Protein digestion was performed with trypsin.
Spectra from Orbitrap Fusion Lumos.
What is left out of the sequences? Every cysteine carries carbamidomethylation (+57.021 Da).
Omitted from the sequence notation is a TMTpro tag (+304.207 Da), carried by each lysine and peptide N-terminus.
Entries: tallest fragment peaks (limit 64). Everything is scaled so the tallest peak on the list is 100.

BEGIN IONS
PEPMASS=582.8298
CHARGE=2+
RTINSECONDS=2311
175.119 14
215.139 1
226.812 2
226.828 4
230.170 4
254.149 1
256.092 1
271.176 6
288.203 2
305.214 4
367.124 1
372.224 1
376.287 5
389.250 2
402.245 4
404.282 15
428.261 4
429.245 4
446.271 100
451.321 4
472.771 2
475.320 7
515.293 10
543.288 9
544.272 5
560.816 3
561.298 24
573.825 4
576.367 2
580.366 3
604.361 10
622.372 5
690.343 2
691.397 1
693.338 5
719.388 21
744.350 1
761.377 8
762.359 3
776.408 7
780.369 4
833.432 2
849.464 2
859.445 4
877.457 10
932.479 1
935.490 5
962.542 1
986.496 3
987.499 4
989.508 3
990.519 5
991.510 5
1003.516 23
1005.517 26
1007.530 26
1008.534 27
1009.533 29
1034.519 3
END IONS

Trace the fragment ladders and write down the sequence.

Precursor: m/z 582.8298; charge: 2+; neutral mass: 1163.645 Da.

y series | from C-terminus | start H2O + H+ (19.018):
y1 175.119: +156.101 = R
y2 288.203: +113.084 = L/I
y3 389.250: +101.047 = T
y4 446.271: +57.021 = G
y5 561.298: +115.027 = a gap consistent with D
y6 690.343: +129.045 = E
y7 761.377: +71.034 = A
What remains between the final y ion and the whole peptide (MH+)? 403.28 = V with the terminal +304.21

We read the b series from the N-terminus, starting from a proton (1.007):
b1 404.282: +403.275 = V with the terminal +304.21
b2 475.320: +71.038 = A
b3 604.361: +129.041 = E
b4 719.388: +115.027 = a gap consistent with D
b5 776.408: +57.020 = G
b6 877.457: +101.049 = T
Subtract the last b ion from the whole peptide (MH+, less water): 269.18 = maybe L/I + R; order not shown

Sequence with mass gaps: VAE(115.027 Da)GTLR. Leu and Ile weigh the same, so both are written L.

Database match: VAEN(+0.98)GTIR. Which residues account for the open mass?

The gap of 115.027 is N(+0.98), calculated 115.027.
The whole peptide comes to 1163.647 Da, against 1163.645 measured.

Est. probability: 99%
Ion assignments: y1 (175.119) | y2 (288.203) | y3 (389.250) | y4 (446.271) | y5 (561.298) | y6 (690.343) | y7 (761.377) | b1 (404.282) | b2 (475.320) | b3 (604.361) | b4 (719.388) | b5 (776.408) | b6 (877.457) | y2-NH3 (271.176) | y3-NH3 (372.224) | y4-H2O (428.261) | y4-NH3 (429.245) | y5-H2O (543.288) | y5-NH3 (544.272) | y7-NH3 (744.350) | b6-H2O (859.445) | a1 (376.287) | a3 (576.367) | a4 (691.397) | a6 (849.464) | prec-H2O(2+) (573.825) | internal TI (215.139) | whole tag (305.214)